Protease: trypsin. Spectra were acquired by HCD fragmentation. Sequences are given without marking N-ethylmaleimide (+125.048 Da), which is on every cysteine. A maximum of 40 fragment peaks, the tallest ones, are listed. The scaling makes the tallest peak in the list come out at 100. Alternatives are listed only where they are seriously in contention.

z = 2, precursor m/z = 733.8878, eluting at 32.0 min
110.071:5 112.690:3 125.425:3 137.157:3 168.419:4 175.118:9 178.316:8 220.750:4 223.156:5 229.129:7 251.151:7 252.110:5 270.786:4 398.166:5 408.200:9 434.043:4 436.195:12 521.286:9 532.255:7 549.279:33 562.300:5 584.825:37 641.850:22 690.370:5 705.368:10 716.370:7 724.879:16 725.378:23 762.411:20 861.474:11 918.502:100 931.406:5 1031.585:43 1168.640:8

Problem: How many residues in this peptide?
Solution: 14 residues long.

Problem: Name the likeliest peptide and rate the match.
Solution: SPNHLGVTVNATTR - 0.99

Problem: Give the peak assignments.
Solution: 110.071 is immonium H, 175.118 is y1, 223.156 is internal HL-CO, 251.151 is internal HL, 252.110 is internal NH, 408.200 is a4, 436.195 is b4, 521.286 is a5, 532.255 is b5-NH3, 549.279 is b5, 562.300 is y5, 584.825 is y11++, 641.850 is y12++, 690.370 is y13++, 705.368 is b7, 724.879 is parent-H2O++, 725.378 is parent-NH3++, 762.411 is y7, 861.474 is y8, 918.502 is y9, 1031.585 is y10, 1168.640 is y11

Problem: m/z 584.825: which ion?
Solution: The ion at m/z 584.825 is y11++, corresponding to the last 11 residues (HLGVTVNATTR), charge 2+.

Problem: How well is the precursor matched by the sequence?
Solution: The theoretical m/z is 733.8891, which gives an error of -1.8 ppm.